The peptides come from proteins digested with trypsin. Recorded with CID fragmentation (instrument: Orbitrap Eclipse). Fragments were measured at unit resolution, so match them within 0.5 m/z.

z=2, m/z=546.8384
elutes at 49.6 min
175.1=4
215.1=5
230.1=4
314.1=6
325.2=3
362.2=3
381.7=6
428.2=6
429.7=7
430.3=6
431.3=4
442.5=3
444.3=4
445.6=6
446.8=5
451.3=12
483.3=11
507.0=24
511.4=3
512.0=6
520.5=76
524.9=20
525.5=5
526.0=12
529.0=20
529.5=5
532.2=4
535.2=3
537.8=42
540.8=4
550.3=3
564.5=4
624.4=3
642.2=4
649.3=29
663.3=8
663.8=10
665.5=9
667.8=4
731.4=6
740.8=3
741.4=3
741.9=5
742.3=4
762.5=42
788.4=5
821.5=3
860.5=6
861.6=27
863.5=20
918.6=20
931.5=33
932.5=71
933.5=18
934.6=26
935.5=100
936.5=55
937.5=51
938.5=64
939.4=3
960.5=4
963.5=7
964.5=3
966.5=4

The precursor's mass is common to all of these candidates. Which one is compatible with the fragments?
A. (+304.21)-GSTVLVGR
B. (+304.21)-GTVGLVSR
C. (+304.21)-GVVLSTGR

Candidate A. Match counts for b and y ions: 9 for A, 4 for B and 5 for C.

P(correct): 0.99
Fragment matches: [(762.5, "b5"), (537.8, "parent-18^2+"), (649.3, "b4"), (861.6, "b6"), (918.6, "b7"), (731.4, "y7"), (215.1, "y2-17"), (532.2, "b3-18"), (175.1, "y1"), (444.3, "y4"), (550.3, "b3"), (362.2, "b1")]